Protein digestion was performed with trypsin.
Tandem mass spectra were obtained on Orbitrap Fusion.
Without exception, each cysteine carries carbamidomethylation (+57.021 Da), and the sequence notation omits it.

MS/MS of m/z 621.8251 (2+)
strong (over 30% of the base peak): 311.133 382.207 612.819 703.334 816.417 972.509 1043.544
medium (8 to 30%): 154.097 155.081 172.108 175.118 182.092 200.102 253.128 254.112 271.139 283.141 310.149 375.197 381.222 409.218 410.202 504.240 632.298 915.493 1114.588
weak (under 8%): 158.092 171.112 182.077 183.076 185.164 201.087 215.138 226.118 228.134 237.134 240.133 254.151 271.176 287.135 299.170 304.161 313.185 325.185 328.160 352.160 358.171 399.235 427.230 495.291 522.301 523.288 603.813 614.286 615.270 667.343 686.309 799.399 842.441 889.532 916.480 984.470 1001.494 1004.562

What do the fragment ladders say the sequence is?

The 2+ precursor at m/z 621.8251 corresponds to a neutral mass of 1241.636 Da.

y ions read from the C-terminal end; the starting point is water plus a proton (19.018):
y1 175.118: +156.100 = R
y2 304.161: +129.043 = E
y3 375.197: +71.036 = A
y4 504.240: +129.043 = E
y5 632.298: +128.058 = Q
y6 703.334: +71.036 = A
y7 816.417: +113.083 = L/I
y8 915.493: +99.076 = V
y9 972.509: +57.016 = G
y10 1043.544: +71.035 = A
y11 1114.588: +71.044 = A
Going from the last y ion to the whole peptide (MH+): 128.05 = Q

The b ladder begins at 1.007 (a proton) and is read from the N-terminus:
b2 200.102: +199.095 = a gap consistent with A + Q
b3 271.139: +71.037 = A
b4 328.160: +57.021 = G
b5 427.230: +99.070 = V

Result: QAAGVIAQEAER, 1241.636 Da (calculated). Caveat: nothing in these steps tells L from I.

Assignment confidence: 99%
Assigned peaks:
* 158.09 = y1-NH3
* 172.11 = a2
* 175.12 = y1
* 182.09 = b2-H2O
* 183.08 = b2-NH3
* 200.10 = b2
* 201.09 = internal-EA
* 228.13 = internal-AGV
* 253.13 = b3-H2O
* 254.11 = b3-NH3
* 271.14 = b3
* 287.14 = y2-NH3
* 299.17 = internal-AAGV
* 304.16 = y2
* 310.15 = b4-H2O
* 311.13 = b4-NH3
* 313.19 = internal-IAQ
* 328.16 = b4
* 358.17 = y3-NH3
* 375.20 = y3
* 399.24 = a5
* 409.22 = b5-H2O
* 410.20 = b5-NH3
* 427.23 = b5
* 504.24 = y4
* 522.30 = b6-H2O
* 523.29 = b6-NH3
* 612.82 = prec-H2O 2+
* 614.29 = y5-H2O
* 615.27 = y5-NH3
* 632.30 = y5
* 686.31 = y6-NH3
* 703.33 = y6
* 799.40 = y7-NH3
* 816.42 = y7
* 915.49 = y8
* 972.51 = y9
* 1043.54 = y10
* 1114.59 = y11